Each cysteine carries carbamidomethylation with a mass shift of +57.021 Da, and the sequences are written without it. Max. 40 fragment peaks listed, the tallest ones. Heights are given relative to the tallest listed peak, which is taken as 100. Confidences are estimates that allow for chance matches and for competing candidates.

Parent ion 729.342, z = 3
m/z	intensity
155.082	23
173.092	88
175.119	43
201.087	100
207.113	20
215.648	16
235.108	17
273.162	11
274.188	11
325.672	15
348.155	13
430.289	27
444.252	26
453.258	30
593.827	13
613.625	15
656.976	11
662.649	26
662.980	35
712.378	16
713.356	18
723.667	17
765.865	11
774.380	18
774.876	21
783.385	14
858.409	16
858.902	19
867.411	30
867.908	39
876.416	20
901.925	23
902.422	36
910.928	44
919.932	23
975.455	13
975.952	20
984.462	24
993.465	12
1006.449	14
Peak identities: [(175.119, "y1 +R"), (274.188, "y2 +V"), (430.289, "y3 +R"), (215.648, "y3²⁺"), (273.162, "y4²⁺ +D"), (453.258, "y7²⁺ +RGF"), (783.385, "y13²⁺"), (876.416, "y15²⁺ +GE"), (919.932, "y16²⁺ +S"), (613.625, "y16³⁺"), (993.465, "y17²⁺ +F"), (662.649, "y17³⁺"), (201.087, "b2 +AE"), (348.155, "b3 +F"), (1006.449, "b18²⁺"), (444.252, "y7-H2O²⁺"), (593.827, "y10-H2O²⁺"), (774.380, "y13-H2O²⁺"), (774.876, "y13-NH3²⁺"), (867.411, "y15-H2O²⁺"), (867.908, "y15-NH3²⁺"), (910.928, "y16-H2O²⁺"), (984.462, "y17-H2O²⁺"), (173.092, "a2"), (723.667, "precursor-NH3³⁺"), (207.113, "int FS-CO"), (235.108, "int FS"), (662.980, "y17³⁺+i")]
First choice: AEFSGECSNLADRGFDRVR (prob. 0.99)
Calculated mass: 2184.9971 Da
Bonds covered: 9 of 18
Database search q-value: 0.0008
Protein: Beta-crystallin B1 (CRYBB1, P53674)
Measured neutral mass: 2185.004 Da
Order taken from the database: A1-E2, G5-E6, C7-D12, R13-F15

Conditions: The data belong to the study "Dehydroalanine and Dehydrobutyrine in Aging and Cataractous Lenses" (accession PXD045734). Sample source (organism): Homo sapiens. The study quantifies dehydroalanine and dehydrobutyrine modifications on human lens proteins as a function of donor age and age-related nuclear cataract. Lenses from donors of different age groups, with or without cataract, were dissected into regions and fractionated by solubility before label-free proteomics. Experimental condition: material: lens fiber cells; extract: urea-insoluble fraction; lens region: outer nucleus. The proteins underwent trypsin digestion. Fragmentation: HCD; instrument: Q Exactive.